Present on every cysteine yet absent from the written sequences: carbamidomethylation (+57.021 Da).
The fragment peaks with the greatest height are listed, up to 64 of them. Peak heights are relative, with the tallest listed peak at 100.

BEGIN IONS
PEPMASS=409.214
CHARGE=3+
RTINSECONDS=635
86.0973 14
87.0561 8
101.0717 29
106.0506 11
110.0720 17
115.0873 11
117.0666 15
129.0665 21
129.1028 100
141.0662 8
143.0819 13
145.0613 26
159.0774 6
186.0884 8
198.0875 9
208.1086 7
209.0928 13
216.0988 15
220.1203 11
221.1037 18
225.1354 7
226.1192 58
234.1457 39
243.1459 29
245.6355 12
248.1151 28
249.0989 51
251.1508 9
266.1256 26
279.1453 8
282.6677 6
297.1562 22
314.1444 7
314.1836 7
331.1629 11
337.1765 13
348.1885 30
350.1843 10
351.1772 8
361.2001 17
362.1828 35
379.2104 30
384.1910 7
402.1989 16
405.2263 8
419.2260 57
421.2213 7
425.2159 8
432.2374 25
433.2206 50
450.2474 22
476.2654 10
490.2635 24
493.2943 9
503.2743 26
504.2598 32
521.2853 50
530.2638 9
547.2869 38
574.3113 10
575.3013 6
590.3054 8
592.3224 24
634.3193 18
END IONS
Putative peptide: QHLAAASGAANKS
Estimated confidence: 99%
Mods: none
Formula: C50H84N18O18
Share of listed intensity explained: 74%
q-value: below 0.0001
Measured neutral mass: 1224.620 Da
Fragment matches: 106.0506 [y1], 234.1457 [y2], 348.1885 [y3], 419.2260 [y4], 490.2635 [y5], 245.6355 [y5++], 547.2869 [y6], 634.3193 [y7], 266.1256 [b2], 379.2104 [b3], 450.2474 [b4], 521.2853 [b5], 592.3224 [b6], 331.1629 [y3-NH3], 402.1989 [y4-NH3], 530.2638 [y6-NH3], 248.1151 [b2-H2O], 249.0989 [b2-NH3], 361.2001 [b3-H2O], 362.1828 [b3-NH3], 432.2374 [b4-H2O], 433.2206 [b4-NH3], 503.2743 [b5-H2O], 504.2598 [b5-NH3], 574.3113 [b6-H2O], 575.3013 [b6-NH3], 101.0717 [a1], 115.0873 [internal AA-CO], 117.0666 [internal SG-CO], 129.0665 [internal GA], 141.0662 [internal AS-H2O], 143.0819 [internal AA], 145.0613 [internal SG], 159.0774 [internal AS], 186.0884 [internal AN], 198.0875 [internal ASG-H2O], 216.0988 [internal ASG], 243.1459 [internal NK], 251.1508 [internal HL], 314.1444 [internal GAAN], 314.1836 [internal ANK], 86.0973 [imm. L/I], 87.0561 [imm. N], 110.0720 [imm. H]

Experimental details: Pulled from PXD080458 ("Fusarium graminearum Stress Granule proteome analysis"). The sample originates from Fusarium graminearum. Recorded for this sample: extract: stress granule-enriched fraction. The digestion used trypsin. Acquisition was done on Q Exactive.